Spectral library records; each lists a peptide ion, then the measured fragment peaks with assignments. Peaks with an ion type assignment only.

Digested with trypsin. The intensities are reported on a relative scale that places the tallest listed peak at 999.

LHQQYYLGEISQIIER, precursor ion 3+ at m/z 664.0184
[
* 158.092 : 52 y1-NH3
* 173.128 : 57 IS-CO internal
* 175.119 : 381 y1
* 187.071 : 164 GE internal
* 201.123 : 67 IS internal
* 216.098 : 176 SQ internal
* 223.155 : 60 a2
* 251.150 : 300 b2
* 300.154 : 74 LGE internal
* 304.162 : 170 y2
* 417.246 : 225 y3
* 507.265 : 149 b4
* 530.328 : 297 y4
* 641.367 : 65 y5-NH3
* 658.390 : 358 y5
* 670.335 : 342 b5
* 745.419 : 999 y6
* 833.392 : 422 b6
* 858.507 : 417 y7
* 946.482 : 71 b7
* 987.547 : 92 y8
* 1003.490 : 70 b8
* 1044.569 : 426 y9
* 1132.547 : 352 b9
* 1157.651 : 57 y10
]
Reliability: 0.99